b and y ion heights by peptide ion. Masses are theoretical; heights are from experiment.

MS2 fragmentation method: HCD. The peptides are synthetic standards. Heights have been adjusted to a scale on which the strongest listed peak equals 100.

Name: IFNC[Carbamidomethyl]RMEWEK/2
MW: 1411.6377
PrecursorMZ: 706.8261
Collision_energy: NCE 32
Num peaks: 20
147.113 80 y1
261.160 23 b2
276.155 31 y2
346.171 4 b5(2+)
375.203 4 b3
462.235 34 y3
576.750 30 y8(2+)
591.277 6 y4
633.773 11 b9(2+)
650.284 96 y9(2+)
691.334 13 b5
722.318 9 y5
822.375 9 b6
878.419 5 y6
951.418 100 b7
1038.450 15 y7
1137.497 61 b8
1152.492 68 y8
1266.539 74 b9
1299.561 24 y9

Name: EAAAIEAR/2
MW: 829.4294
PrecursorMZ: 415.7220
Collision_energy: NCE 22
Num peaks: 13
175.119 12 y1
201.087 17 b2
244.645 7 y4(2+)
246.156 18 y2
272.124 5 b3
280.164 10 y5(2+)
315.682 12 y6(2+)
343.161 4 b4
375.199 100 y3
488.283 97 y4
559.320 54 y5
630.357 49 y6
701.394 3 y7

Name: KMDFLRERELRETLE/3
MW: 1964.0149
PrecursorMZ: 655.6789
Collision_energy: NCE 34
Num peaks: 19
148.060 100 y1
260.143 7 b2
261.145 26 y2
375.170 21 b3
396.215 5 b6(2+)
491.235 2 y4
523.285 38 y8(2+)
538.787 12 b8(2+)
587.807 14 y9(2+)
603.308 19 b9(2+)
665.857 10 y10(2+)
737.901 5 b11(2+)
760.420 24 y6
795.934 45 y12(2+)
852.946 5 b13(2+)
853.447 36 y13(2+)
889.463 36 y7
918.967 43 y14(2+)
920.466 7 b7

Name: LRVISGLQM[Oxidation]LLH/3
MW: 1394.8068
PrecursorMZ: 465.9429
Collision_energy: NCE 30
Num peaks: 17
156.077 37 y1
269.161 14 y2
270.192 3 b2
313.703 5 b6(2+)
329.173 3 y5(2+)
369.261 6 b3
370.245 3 b7(2+)
382.245 12 y3
385.715 2 y6(2+)
482.345 5 b4
529.280 21 y4
569.377 5 b5
626.398 100 b6
657.339 10 y5
739.482 29 b7
867.541 3 b8
1014.576 3 b9

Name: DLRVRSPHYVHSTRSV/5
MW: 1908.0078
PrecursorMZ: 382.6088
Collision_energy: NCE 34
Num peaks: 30
118.086 17 y1
193.113 2 b3(2+)
205.118 11 y2
229.118 9 b2
243.145 4 b6(3+)
275.153 7 y5(2+)
316.835 2 y8(3+)
320.698 38 b5(2+)
321.182 30 b8(3+)
343.683 84 y6(2+)
361.219 39 y3
364.214 31 b6(2+)
375.537 7 b9(3+)
385.219 8 b3
393.217 14 y7(2+)
412.741 28 b7(2+)
454.246 7 b11(3+)
462.267 62 y4
474.749 18 y8(2+)
481.270 87 b8(2+)
484.288 4 b4
516.939 1 b13(3+)
543.278 7 y9(2+)
549.299 100 y5
562.802 42 b9(2+)
612.336 23 b10(2+)
680.865 2 b11(2+)
686.358 28 y6
785.426 4 y7
948.490 1 y8